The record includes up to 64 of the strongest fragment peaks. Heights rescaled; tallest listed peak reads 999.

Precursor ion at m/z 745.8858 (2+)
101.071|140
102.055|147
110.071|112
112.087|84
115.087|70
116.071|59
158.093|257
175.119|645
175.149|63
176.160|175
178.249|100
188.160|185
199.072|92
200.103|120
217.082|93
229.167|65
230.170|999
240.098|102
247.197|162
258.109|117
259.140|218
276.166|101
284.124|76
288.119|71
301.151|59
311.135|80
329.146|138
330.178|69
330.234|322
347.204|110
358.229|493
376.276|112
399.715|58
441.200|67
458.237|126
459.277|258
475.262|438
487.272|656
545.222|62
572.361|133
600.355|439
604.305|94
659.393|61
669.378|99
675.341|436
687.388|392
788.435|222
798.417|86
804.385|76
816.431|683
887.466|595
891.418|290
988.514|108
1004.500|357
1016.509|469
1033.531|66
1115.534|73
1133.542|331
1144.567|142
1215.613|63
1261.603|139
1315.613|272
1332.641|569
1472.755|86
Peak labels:
175.12 → y_1
276.17 → y_2
347.20 → y_3
475.26 → y_4
604.31 → y_5
675.34 → y_6
804.39 → y_7
891.42 → y_8
1004.50 → y_9
1133.54 → y_10
358.23 → b_1
487.27 → b_2
600.36 → b_3
687.39 → b_4
816.43 → b_5
887.47 → b_6
1016.51 → b_7
1144.57 → b_8
1215.61 → b_9
158.09 → y_1-NH3
259.14 → y_2-NH3
330.18 → y_3-NH3
458.24 → y_4-NH3
1115.53 → y_10-H2O
669.38 → b_4-H2O
798.42 → b_5-H2O
330.23 → a_1
459.28 → a_2
572.36 → a_3
659.39 → a_4
788.44 → a_5
988.51 → a_7
199.07 → internal SE-H2O
200.10 → internal QA
217.08 → internal SE
240.10 → internal EQ-H2O
258.11 → internal EQ
288.12 → internal SEA
301.15 → internal QAT
311.14 → internal AEQ-H2O
329.15 → internal AEQ
101.07 → imm(Q)
102.06 → imm(E)
112.09 → imm(R-NH3)
230.17 → tag ion
Top candidate: (+229.16)-QELSEAEQATR
Confidence: 99%
Elemental formula: C58[13C]4H104N17[15N]O24 | Theoretical neutral mass: 1489.7575 Da | Precursor mass error: -0.3 ppm | Backbone bonds with an ion: 10 of 10 | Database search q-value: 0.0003 | Species: Homo sapiens

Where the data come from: The sample was prepared from Homo sapiens. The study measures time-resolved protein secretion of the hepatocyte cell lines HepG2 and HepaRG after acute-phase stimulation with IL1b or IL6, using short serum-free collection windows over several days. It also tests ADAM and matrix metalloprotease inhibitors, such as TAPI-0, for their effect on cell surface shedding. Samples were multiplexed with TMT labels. The sample: material: secretome (cell culture supernatant). Protease used: trypsin. The measurements were made on Q Exactive.